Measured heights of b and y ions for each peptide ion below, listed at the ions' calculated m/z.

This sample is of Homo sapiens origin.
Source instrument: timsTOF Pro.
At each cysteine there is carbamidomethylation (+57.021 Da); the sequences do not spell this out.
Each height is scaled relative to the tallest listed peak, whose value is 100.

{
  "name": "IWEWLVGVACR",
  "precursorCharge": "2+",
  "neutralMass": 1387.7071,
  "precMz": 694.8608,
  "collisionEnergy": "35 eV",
  "mz_array": [300.171,406.187,505.255,562.277,615.293,661.345,728.377,774.429,960.508,1089.551,1275.630],
  "intensity_array": [84.0,67.9,100.0,87.0,90.8,58.8,7.6,82.4,36.6,75.6,40.5],
  "annotation": ["b2","y3","y4","y5","b4","y6","b5","y7","y8","y9","y10"]
}

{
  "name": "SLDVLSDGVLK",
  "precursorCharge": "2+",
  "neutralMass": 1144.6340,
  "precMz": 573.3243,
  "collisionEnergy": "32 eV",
  "mz_array": [260.197,316.150,359.265,415.219,416.287,528.303,531.314,618.346,731.430,787.383,830.498,945.525],
  "intensity_array": [51.3,53.8,80.0,45.6,61.2,35.0,41.3,50.6,37.5,100.0,56.9,30.0],
  "annotation": ["y2","b3","y3","b4","y4","b5","y5","y6","y7","b8","y8","y9"]
}

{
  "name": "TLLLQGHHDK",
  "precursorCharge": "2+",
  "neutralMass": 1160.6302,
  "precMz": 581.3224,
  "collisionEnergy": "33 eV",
  "mz_array": [328.223,399.199,536.258,593.279,721.338,763.446,834.422,947.506],
  "intensity_array": [45.6,46.5,77.0,52.2,100.0,37.6,42.5,67.2],
  "annotation": ["b3","y3","y4","y5","y6","b7","y7","y8"]
}

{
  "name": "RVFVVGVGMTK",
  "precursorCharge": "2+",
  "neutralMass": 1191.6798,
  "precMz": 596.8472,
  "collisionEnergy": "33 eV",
  "mz_array": [379.201,436.222,502.314,592.312,601.382,658.404,691.381,757.472,814.493,945.534,1046.582],
  "intensity_array": [79.4,100.0,73.8,44.7,73.0,59.6,48.2,52.5,71.6,58.9,97.9],
  "annotation": ["y3","y4","b4","y6","b5","b6","y7","b7","b8","b9","b10"]
}